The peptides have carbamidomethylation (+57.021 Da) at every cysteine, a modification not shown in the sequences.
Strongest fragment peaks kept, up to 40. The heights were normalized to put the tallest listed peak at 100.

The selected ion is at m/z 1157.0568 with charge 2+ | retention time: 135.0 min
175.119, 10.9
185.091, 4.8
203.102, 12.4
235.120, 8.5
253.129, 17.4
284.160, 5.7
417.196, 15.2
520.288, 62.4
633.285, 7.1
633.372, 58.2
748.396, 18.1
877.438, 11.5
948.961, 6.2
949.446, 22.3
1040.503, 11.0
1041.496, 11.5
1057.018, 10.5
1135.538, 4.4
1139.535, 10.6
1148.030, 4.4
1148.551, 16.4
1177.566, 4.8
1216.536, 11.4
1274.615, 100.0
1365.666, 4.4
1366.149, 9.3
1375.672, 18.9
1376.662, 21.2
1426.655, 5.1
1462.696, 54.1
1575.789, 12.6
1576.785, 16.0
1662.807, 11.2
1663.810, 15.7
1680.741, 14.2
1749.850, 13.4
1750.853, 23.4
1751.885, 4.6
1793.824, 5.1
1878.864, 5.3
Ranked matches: {"TTVDFSSISTPHYEDIPFTR": "very high, 99%"}
Chemical formula: C104H153N25O35
Theoretical neutral mass: 2312.0961 Da
Intensity explained: 79%
Bond coverage: 15 of 19
Organism: Homo sapiens
Order not fixed by the main ion series: V3-D4, P17-T19
Assigned peaks:
175.119, 10.9 y1
185.091, 4.8 b2-H2O
203.102, 12.4 b2
235.120, 8.5 PH internal
253.129, 17.4 unassigned
284.160, 5.7 b3-H2O
417.196, 15.2 b4
520.288, 62.4 y4
633.285, 7.1 b6-H2O
633.372, 58.2 y5
748.396, 18.1 y6
877.438, 11.5 y7
948.961, 6.2 y16(2+)
949.446, 22.3 unassigned
1040.503, 11.0 y8
1041.496, 11.5 unassigned
1057.018, 10.5 unassigned
1135.538, 4.4 unassigned
1139.535, 10.6 unassigned
1148.030, 4.4 unassigned
1148.551, 16.4 p-NH3(2+)
1177.566, 4.8 y9
1216.536, 11.4 unassigned
1274.615, 100.0 y10
1365.666, 4.4 unassigned
1366.149, 9.3 unassigned
1375.672, 18.9 y11
1376.662, 21.2 unassigned
1426.655, 5.1 unassigned
1462.696, 54.1 y12
1575.789, 12.6 y13
1576.785, 16.0 y13 iso1
1662.807, 11.2 y14
1663.810, 15.7 y14 iso1
1680.741, 14.2 b15
1749.850, 13.4 y15
1750.853, 23.4 y15 iso1
1751.885, 4.6 unassigned
1793.824, 5.1 b16
1878.864, 5.3 unassigned

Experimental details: organism=Homo sapiens. The sample: strain: LoVo. Fragmentation used: HCD.